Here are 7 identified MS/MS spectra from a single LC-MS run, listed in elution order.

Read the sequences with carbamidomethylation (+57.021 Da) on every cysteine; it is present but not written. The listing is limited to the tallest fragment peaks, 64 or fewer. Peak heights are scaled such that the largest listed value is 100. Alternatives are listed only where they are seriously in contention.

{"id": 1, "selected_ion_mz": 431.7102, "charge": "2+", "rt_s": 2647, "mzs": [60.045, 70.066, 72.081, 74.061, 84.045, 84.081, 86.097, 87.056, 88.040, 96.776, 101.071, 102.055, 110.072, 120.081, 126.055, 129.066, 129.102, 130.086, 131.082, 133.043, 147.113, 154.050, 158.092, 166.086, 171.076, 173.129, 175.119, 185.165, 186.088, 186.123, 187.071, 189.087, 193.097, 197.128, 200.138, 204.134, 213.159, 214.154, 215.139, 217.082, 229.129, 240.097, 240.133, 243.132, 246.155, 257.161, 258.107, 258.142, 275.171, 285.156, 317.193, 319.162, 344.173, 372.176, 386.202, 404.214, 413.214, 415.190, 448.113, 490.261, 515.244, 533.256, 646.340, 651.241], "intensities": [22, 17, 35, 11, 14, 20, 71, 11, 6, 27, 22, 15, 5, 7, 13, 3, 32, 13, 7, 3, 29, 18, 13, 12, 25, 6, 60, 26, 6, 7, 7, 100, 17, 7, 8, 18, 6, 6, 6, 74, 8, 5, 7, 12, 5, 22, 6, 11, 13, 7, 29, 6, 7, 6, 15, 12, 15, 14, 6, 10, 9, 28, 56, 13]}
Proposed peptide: SELEEQK
ID confidence: 0.99
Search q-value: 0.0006
Order not shown by the fragments: S1-E2
Fragment annotation:
a1: 60.045
imm. E-H2O: 84.045
imm. K-NH3: 84.081
imm. L/I: 86.097
imm. Q: 101.071
imm. E: 102.055
y1-H2O: 129.102
y1-NH3: 130.086
y1: 147.113
a2: 189.087
internal EL-CO: 215.139
b2: 217.082
internal EQ-H2O: 240.097
internal EL: 243.132
y2-H2O: 257.161
internal EQ: 258.107
y2-NH3: 258.142
y2: 275.171
internal ELE: 372.176
y3-H2O: 386.202
y3: 404.214
y4-H2O: 515.244
y4: 533.256
y5: 646.340

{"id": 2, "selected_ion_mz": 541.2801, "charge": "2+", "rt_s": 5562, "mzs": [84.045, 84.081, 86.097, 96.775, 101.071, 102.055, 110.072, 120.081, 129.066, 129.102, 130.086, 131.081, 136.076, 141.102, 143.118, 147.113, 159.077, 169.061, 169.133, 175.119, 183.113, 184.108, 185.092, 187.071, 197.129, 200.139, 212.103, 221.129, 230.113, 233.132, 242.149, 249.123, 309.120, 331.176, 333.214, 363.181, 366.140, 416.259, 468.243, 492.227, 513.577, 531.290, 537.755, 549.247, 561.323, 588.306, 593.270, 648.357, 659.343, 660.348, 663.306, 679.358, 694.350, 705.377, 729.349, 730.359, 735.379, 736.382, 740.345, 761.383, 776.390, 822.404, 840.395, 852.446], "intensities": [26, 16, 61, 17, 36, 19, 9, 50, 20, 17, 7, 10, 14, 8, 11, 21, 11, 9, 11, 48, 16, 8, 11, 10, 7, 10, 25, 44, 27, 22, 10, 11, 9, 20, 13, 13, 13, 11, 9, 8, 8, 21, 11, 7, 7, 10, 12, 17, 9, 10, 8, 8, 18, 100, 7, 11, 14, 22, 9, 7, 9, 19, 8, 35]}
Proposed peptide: GATFGSVESVK
ID confidence: 0.99
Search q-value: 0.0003
Order not shown by the fragments: G1-A2, V7-E8, S9-V10
Fragment annotation:
imm. E-H2O: 84.045
imm. K-NH3: 84.081
a2: 101.071
imm. E: 102.055
imm. F: 120.081
b2: 129.066
y1-H2O: 129.102
y1-NH3: 130.086
y1: 147.113
b3-H2O: 212.103
b3: 230.113
y3: 333.214
y9-H2O²⁺: 468.243
y5: 561.323
y6: 648.357
y7: 705.377
y8: 852.446

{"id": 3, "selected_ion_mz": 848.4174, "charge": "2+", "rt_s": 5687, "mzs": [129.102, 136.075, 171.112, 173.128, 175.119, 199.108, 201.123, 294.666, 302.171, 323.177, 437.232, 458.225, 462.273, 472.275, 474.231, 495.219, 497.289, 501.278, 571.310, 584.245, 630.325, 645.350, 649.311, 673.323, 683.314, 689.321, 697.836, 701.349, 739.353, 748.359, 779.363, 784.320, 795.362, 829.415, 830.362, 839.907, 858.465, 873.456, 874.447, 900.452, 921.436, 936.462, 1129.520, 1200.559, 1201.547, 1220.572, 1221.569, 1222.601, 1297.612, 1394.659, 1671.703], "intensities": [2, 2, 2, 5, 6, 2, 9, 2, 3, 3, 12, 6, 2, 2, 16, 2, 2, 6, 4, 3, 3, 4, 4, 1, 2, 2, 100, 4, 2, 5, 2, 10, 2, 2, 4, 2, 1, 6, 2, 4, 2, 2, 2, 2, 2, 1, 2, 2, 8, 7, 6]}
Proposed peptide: SLTPPANDAQAGVPSDR
ID confidence: 0.99
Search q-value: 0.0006
Order not shown by the fragments: S1-L2, N7-D8, Q10-A11, G12-V13, P14-D16
Fragment annotation:
internal TP-CO: 171.112
a2: 173.128
y1: 175.119
internal TP: 199.108
b2: 201.123
b3: 302.171
y4: 474.231
internal PPAND: 495.219
y6: 630.325
y13²⁺: 649.311
y14-NH3²⁺: 689.321
y14²⁺: 697.836
y15-H2O²⁺: 739.353
y15²⁺: 748.359
b8-NH3: 779.363
y8: 829.415
prec-NH3²⁺: 839.907
y9: 900.452
y11: 1129.520
y12: 1200.559
b13: 1222.601
y13: 1297.612
y14: 1394.659

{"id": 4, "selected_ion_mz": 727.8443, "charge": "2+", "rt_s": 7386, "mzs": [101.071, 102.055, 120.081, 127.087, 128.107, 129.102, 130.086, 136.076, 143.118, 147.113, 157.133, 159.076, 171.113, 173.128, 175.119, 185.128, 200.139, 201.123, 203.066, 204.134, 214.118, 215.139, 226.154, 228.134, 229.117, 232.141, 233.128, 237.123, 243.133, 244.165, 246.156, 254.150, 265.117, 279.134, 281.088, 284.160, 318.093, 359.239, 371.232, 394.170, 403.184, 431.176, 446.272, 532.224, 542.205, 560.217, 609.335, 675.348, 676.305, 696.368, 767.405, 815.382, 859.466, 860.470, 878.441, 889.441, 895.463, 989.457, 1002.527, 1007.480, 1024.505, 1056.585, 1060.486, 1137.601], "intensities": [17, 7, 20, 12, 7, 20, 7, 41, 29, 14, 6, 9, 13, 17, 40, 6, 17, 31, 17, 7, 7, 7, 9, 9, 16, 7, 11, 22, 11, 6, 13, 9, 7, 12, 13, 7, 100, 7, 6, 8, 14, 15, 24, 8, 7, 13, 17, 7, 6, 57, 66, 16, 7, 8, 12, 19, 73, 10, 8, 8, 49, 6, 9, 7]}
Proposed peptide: SDDLEQASYSLAR
ID confidence: 0.99
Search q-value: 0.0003
Order not shown by the fragments: S1-D2
Fragment annotation:
imm. Q: 101.071
imm. E: 102.055
imm. Y: 136.076
internal LA-CO: 157.133
internal AS: 159.076
internal SL-CO: 173.128
y1: 175.119
internal LA: 185.128
internal SL: 201.123
b2: 203.066
internal LE-CO: 215.139
internal DL: 229.117
internal LE: 243.133
y2: 246.156
b3: 318.093
y3: 359.239
a4: 403.184
b4: 431.176
y4: 446.272
a5: 532.224
b5-H2O: 542.205
b5: 560.217
y5: 609.335
y6: 696.368
y7: 767.405
y8-NH3: 878.441
y8: 895.463
y9-NH3: 1007.480
y9: 1024.505

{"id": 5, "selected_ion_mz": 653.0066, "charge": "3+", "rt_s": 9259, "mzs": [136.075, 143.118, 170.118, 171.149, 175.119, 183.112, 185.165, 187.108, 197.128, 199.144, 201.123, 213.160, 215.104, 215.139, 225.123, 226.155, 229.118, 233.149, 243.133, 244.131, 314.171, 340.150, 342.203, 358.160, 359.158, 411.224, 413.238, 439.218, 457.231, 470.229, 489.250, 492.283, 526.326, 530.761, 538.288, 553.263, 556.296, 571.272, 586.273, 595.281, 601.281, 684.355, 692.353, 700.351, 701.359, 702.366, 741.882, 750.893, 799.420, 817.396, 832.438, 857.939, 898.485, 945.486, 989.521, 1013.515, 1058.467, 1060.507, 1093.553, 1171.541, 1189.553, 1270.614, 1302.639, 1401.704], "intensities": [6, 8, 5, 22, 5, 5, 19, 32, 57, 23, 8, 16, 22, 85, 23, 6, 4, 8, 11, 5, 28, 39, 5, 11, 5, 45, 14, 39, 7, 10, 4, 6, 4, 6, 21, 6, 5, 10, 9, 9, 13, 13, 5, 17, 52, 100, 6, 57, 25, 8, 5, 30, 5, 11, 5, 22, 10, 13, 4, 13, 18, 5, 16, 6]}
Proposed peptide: EIDVVVLEDKDPKEDTL
ID confidence: 0.99
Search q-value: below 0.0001
Order not shown by the fragments: E1-I2, P12-D15, T16-L17
Fragment annotation:
internal VV-CO: 171.149
internal VL-CO: 185.165
internal DV-CO: 187.108
internal VV: 199.144
internal ID-CO: 201.123
internal VL: 213.160
internal DV: 215.104
a2: 215.139
b2-H2O: 225.123
internal PK: 226.155
internal ID: 229.118
y2: 233.149
b2: 243.133
internal DVV: 314.171
b3-H2O: 340.150
internal VLE: 342.203
b3: 358.160
internal DVVV: 413.238
b4-H2O: 439.218
b4: 457.231
y9²⁺: 530.761
b5-H2O: 538.288
b5: 556.296
internal PKEDT: 571.272
y10-H2O²⁺: 586.273
y10²⁺: 595.281
y6-H2O: 684.355
y12-H2O²⁺: 692.353
y12²⁺: 701.359
y6: 702.366
y13-H2O²⁺: 741.882
y13²⁺: 750.893
y7: 817.396
y15²⁺: 857.939
y8: 945.486
y9: 1060.507
y10-H2O: 1171.541
y10: 1189.553
y11: 1302.639
y12: 1401.704

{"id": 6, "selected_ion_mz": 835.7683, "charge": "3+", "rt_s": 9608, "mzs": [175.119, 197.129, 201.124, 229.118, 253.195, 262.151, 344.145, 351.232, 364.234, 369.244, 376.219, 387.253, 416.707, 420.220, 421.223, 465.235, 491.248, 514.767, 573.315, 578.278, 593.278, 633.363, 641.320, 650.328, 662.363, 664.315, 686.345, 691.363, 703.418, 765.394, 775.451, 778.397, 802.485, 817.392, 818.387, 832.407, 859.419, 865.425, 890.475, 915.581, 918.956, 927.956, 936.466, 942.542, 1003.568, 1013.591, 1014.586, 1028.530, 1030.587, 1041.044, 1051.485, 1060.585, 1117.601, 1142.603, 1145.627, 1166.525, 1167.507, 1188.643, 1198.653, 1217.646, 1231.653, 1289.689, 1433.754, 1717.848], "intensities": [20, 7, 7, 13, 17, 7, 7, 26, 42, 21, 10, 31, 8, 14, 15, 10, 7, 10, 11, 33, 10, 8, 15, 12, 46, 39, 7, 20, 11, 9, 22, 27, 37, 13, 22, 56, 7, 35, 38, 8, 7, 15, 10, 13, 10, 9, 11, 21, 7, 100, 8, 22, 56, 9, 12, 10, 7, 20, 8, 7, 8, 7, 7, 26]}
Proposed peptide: HQQQAAPAPVSTTAGGIDLPGFVSR
ID confidence: 0.99
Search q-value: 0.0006
Order not shown by the fragments: H1-A5, P7-A8, S11-T12, P20-V23
Fragment annotation:
y1: 175.119
y2: 262.151
b8²⁺: 416.707
b9²⁺: 465.235
b10²⁺: 514.767
b5: 593.278
b13-H2O²⁺: 650.328
y6: 662.363
b6: 664.315
b14-NH3²⁺: 686.345
y7: 775.451
b8: 832.407
y8: 890.475
y9: 1003.568
b10: 1028.530
y10: 1060.585
y11: 1117.601
y12: 1188.643
y13: 1289.689

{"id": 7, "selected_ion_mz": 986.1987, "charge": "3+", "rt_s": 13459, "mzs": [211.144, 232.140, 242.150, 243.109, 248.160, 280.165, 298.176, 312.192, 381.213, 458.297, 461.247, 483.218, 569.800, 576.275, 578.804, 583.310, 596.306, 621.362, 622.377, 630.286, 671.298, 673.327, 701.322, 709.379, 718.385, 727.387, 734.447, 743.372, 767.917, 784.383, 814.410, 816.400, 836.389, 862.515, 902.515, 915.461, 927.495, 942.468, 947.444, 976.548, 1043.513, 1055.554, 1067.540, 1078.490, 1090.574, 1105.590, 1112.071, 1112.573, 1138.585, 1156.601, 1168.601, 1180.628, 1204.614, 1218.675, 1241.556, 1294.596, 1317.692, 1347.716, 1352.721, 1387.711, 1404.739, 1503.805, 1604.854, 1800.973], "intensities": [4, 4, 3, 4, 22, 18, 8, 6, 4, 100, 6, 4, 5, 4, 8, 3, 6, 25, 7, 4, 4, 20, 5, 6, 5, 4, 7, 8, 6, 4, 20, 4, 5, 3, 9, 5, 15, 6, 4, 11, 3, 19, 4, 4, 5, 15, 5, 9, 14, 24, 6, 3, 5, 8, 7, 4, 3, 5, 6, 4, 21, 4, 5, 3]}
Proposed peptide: LPADAQFALQTPVTVGELENQLYPITK
ID confidence: 0.99
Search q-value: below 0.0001
Order not shown by the fragments: L1-P2, A3-Q6, P12-V13, N20-Q21, P24-I25, T26-K27
Fragment annotation:
b2: 211.144
internal LQ: 242.150
internal NQ: 243.109
y2: 248.160
internal TPV-H2O: 280.165
internal TPV: 298.176
internal PIT: 312.192
y4: 458.297
internal PADAQ: 483.218
internal PVTVGE: 583.310
b6: 596.306
y5: 621.362
internal PADAQF: 630.286
y6: 734.447
b7: 743.372
b8: 814.410
b9: 927.495
y8: 976.548
b10: 1055.554
y9: 1105.590
b11-H2O: 1138.585
b11: 1156.601
y10: 1218.675
y11: 1347.716
b13: 1352.721
y12-NH3: 1387.711
y12: 1404.739
y13: 1503.805
y14: 1604.854
y16: 1800.973

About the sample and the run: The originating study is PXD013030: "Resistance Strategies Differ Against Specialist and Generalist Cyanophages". Sample conditions: organism: Synechococcus; treatment: cyanophage infection. Protease: trypsin. Recorded with HCD fragmentation (instrument: Q Exactive).